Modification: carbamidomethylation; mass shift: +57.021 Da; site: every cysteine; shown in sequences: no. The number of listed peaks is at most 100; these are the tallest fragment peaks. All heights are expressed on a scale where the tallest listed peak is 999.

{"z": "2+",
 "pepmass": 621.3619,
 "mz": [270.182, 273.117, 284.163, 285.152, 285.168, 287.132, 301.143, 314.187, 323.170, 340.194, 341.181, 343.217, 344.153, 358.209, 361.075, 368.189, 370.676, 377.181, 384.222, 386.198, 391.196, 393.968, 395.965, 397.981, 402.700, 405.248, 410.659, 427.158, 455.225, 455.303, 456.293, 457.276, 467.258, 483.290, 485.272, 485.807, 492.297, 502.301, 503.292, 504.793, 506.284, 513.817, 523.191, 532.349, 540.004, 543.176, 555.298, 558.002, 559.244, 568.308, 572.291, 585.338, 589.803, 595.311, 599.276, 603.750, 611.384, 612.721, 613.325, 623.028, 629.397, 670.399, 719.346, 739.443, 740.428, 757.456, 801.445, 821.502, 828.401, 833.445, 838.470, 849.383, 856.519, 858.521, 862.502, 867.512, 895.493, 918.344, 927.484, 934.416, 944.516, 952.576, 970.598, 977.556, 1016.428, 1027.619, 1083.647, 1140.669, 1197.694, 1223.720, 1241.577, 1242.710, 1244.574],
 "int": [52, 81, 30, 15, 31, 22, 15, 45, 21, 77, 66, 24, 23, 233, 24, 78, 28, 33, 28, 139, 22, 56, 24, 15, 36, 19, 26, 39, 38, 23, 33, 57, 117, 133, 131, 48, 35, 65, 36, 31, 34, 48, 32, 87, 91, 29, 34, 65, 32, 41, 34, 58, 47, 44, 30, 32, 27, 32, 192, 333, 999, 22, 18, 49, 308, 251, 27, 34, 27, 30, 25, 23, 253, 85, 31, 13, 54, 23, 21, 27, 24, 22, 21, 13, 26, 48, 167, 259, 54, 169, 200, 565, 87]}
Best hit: TGGGLVQPGKSLK
P(correct): 99%
Monoisotopic mass: 1240.7139 Da
Matched intensity: 52%
Backbone bonds with an ion: 9 of 12
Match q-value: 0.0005
Order taken from the database: G9-K10, S11-K13
Annotation:
- 270.182: int GLV
- 273.117: b4
- 285.152: int GGGL
- 358.209: a5
- 368.189: b5-H2O
- 386.198: b5
- 457.276: a6
- 467.258: b6-H2O
- 483.290: int PGKSL
- 485.272: b6
- 513.817: y10^2
- 532.349: y5
- 595.311: b7-H2O
- 611.384: y6-H2O
- 613.325: b7
- 629.397: y6
- 739.443: y7-H2O
- 740.428: y7-NH3
- 757.456: y7
- 856.519: y8
- 895.493: b10
- 952.576: y9-NH3
- 1083.647: y11
- 1140.669: y12

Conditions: This sample is of Rattus norvegicus origin. Experimental condition: material: mesenteric artery; extract: anti-acetylated tubulin immunoprecipitation, trypsin and Glu-C digest. Protease: trypsin. What were the spectra measured on? timsTOF Pro. Fragment m/z values are singly charged equivalents where a charge could be assigned, and as recorded otherwise.